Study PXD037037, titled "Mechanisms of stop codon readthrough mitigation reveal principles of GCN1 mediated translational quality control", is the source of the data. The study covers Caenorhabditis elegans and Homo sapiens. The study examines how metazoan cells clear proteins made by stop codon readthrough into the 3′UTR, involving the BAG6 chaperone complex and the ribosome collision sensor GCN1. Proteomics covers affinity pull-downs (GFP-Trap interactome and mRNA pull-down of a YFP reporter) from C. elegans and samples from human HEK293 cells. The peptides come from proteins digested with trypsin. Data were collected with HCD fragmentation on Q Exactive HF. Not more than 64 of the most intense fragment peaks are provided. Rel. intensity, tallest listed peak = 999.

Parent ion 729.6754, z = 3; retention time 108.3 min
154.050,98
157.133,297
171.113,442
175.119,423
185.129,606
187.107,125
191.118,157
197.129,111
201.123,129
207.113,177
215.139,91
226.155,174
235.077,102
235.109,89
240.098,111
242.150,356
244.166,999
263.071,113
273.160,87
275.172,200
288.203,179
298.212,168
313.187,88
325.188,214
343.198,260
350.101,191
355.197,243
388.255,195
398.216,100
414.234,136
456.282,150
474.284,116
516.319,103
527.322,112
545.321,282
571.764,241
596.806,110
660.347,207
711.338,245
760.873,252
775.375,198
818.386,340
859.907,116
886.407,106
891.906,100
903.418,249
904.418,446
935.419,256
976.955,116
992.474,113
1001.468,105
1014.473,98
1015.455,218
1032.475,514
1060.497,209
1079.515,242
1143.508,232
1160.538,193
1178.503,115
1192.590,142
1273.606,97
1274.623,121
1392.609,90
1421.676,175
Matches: {"VAFSM(+15.99)DVNDLSSFRNDEPK": "near certain"}
Modifications: oxidation on M5; Chemical formula: C93H143N25O34S; Precursor mass error: +4.3 ppm; Matched intensity: 35%; Backbone bonds with an ion: 11 of 18; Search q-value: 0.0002; From protein: TBC1 domain family member 15 (tbc-14, A0A164D380); Position in protein: 110-128; Organism: Caenorhabditis elegans; Measured neutral mass: 2186.004 Da
What each peak is: 244.17 y2+ | 171.11 b2+ | 818.39 y14++ | 935.42 y16++ | 760.87 y13++ | 903.42 y16-CH4SO++ | 711.34 y12++ | 355.20 y3-H2O+ | 1079.52 y9+ | 350.10 internal SM(+15.99)D | 1421.68 y12+ | 226.16 y2-H2O+ | 1192.59 y10+ | 187.11 y3++ | 859.91 y15-CH4SO++ | 1178.50 b11-NH3+ | 992.47 y8+ | 596.81 y10++ | 891.91 y15++